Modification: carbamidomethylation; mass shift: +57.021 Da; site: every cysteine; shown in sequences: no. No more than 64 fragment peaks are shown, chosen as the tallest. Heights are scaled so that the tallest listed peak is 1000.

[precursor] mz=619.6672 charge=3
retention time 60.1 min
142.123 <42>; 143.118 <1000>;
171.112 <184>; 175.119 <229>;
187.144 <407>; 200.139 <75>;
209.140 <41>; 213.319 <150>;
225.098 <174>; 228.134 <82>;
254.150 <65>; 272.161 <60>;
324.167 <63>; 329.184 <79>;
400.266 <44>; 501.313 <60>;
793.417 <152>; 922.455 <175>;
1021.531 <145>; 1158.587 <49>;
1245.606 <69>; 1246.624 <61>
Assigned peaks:
* 143.118 = a2
* 175.119 = y1
* 171.112 = b2
* 922.455 = y7
* 225.098 = internal-SH
* 793.417 = y6
* 1021.531 = y8
* 228.134 = internal-IN
* 329.184 = internal-TIN
* 200.139 = internal-IN-CO
* 1245.606 = y10
* 254.150 = b3-H2O
* 324.167 = internal-SHV
* 501.313 = y4
* 272.161 = b3
* 1158.587 = y9
* 400.266 = y3
Best candidate: GITINISHVEYETPKR
Posterior probability: 0.99
PTMs: none
Elemental formula: C82H133N23O26
Monoisotopic mass: 1855.9792 Da
Precursor mass error: +0.3 ppm
Matched intensity: 79%
Cleavages seen: 10 of 15

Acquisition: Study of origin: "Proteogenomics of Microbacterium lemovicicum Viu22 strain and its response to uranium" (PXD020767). The sample originates from Microbacterium sp. LEw-1055. Recorded for this sample: strain: Viu22. Protein cleavage by trypsin. Mass spectrometer: Q Exactive HF.